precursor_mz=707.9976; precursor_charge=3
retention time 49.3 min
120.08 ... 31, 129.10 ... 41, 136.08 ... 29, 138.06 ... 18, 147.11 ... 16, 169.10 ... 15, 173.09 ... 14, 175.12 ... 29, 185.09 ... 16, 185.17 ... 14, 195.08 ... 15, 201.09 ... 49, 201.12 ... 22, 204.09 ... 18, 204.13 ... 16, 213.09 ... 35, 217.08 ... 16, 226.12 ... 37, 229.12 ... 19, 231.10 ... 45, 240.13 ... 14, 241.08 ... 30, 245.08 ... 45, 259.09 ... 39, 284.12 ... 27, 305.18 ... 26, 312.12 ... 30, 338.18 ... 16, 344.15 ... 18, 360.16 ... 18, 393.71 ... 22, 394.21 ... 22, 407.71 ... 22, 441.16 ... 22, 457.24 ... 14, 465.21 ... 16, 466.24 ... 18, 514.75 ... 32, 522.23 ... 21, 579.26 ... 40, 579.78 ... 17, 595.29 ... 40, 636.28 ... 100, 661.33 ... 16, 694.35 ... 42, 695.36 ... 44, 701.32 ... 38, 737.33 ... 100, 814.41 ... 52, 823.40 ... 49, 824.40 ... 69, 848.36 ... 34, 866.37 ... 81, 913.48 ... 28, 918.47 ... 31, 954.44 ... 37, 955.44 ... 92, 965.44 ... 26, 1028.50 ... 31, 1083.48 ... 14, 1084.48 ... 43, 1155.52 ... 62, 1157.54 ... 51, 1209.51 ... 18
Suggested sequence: KHGC[Carbamidomethyl]AFLVDEVQ[Deamidated]TGGGC[Carbamidomethyl]TGK
Match confidence: near certain, 99%
Modified residues: carbamidomethylation on C4, deamidation on Q12 and carbamidomethylation on C17
Precursor error: +4.3 ppm
Intensity explained: 41%
Bonds covered: 14 of 19
Observed mass: 2120.971 Da
Stretches of unproven order: K1-F6
Assignments:
m/z 636.28: y7
m/z 737.33: y8
m/z 866.37: y9
m/z 814.41: b7
m/z 1157.54: b10
m/z 129.10: y1-H2O
m/z 579.26: y6
m/z 701.32: b6
m/z 848.36: y9-H2O
m/z 514.75: b9++
m/z 1028.50: b9
m/z 120.08: imm. F
m/z 913.48: b8
m/z 305.18: y3
m/z 965.44: y10
m/z 407.71: b7++
m/z 522.23: y5
m/z 344.15: int VDE
m/z 360.16: y8-H2O++
m/z 1209.51: y12
m/z 465.21: y4
m/z 147.11: y1
m/z 204.13: y2
m/z 457.24: b8++

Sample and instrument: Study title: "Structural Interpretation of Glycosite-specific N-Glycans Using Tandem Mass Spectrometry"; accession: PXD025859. Enzyme: trypsin. Which instrument and fragmentation? Orbitrap Fusion Lumos and HCD.